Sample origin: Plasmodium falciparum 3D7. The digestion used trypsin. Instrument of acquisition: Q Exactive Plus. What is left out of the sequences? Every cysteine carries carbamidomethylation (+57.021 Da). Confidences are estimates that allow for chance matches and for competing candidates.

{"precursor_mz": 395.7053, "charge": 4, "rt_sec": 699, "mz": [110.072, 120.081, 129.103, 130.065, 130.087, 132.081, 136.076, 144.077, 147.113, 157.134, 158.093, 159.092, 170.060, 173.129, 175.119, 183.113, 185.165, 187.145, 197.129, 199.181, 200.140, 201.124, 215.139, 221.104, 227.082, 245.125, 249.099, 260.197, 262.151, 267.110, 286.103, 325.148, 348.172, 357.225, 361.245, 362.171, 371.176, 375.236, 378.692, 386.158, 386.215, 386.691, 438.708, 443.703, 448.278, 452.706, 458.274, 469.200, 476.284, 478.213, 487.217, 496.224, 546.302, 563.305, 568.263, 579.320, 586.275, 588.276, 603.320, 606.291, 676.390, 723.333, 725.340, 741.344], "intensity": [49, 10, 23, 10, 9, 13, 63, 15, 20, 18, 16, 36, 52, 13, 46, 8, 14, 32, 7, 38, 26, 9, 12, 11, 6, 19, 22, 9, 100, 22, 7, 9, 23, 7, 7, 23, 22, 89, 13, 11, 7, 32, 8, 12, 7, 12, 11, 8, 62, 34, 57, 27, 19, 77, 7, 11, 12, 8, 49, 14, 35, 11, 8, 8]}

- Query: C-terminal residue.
  Residue: arginine (R).

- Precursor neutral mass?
  Neutral mass = 4 × (m/z − 1.00728) = 1578.792 Da.

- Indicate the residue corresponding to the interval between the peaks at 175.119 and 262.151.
  Peak-to-peak difference 87.032; matches serine (S), residue mass 87.032.

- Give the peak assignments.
  y1 = 175.119; y2 = 262.151; y3 = 375.236; y4 = 476.284; b2 = 267.110; b6 = 741.344; b6^2+ = 371.176; b7^2+ = 452.706; b8^2+ = 496.224; y1-17 = 158.093; y2-17 = 245.125; y3-18 = 357.225; y4-18 = 458.274; b2-18 = 249.099; b3-18 = 386.158; b5-18 = 586.275; b6-18 = 723.333; b6-18^2+ = 362.171; b7-18^2+ = 443.703; b8-18^2+ = 487.217; internal-TV-28 = 173.129; internal-TV-18 = 183.113; internal-IT-28 = 187.145; internal-IT-18 = 197.129; internal-TV = 201.124; internal-IT = 215.139; H immonium = 110.072; Y immonium = 136.076

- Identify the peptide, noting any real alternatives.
    EHHTVHYSITLSR, probability 99%

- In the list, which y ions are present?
  y1, y2, y3 and y4.

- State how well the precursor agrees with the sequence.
  Error +1.1 ppm vs. calculated m/z 395.7048.

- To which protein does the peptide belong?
  Gametocyte surface protein P230 (PFS230, P68874), residues 2859 to 2871.